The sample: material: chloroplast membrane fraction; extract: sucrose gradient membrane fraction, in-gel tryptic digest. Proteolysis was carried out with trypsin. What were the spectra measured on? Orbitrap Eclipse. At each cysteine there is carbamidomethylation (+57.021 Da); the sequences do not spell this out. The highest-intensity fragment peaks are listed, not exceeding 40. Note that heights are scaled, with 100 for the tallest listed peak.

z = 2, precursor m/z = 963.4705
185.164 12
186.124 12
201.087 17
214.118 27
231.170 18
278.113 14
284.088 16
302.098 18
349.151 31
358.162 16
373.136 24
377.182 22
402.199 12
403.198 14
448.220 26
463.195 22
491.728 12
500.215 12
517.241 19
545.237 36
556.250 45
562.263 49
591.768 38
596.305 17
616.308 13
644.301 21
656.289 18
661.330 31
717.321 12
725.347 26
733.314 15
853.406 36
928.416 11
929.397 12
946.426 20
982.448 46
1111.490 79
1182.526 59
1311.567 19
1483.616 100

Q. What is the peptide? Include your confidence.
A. LPEQQEQEEAEGDLVLV
Estimated confidence: 0.95
Alternative assignments: none in contention

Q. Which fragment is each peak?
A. 231.17 y2, 284.09 int EGD-H2O, 302.10 int EGD, 373.14 int AEGD, 596.31 b5, 725.35 b6, 853.41 b7, 982.45 b8, 1111.49 b9, 1182.53 b10, 1311.57 b11, 1483.62 b13

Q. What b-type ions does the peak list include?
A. b5, b6, b7, b8, b9, b10, b11 and b13.

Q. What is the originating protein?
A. AAA+ ATPase domain-containing protein (KIW84_061102, A0A9D5A688, Pisum sativum), residues 770 to 786 (not unique: other genes encoding it, 1).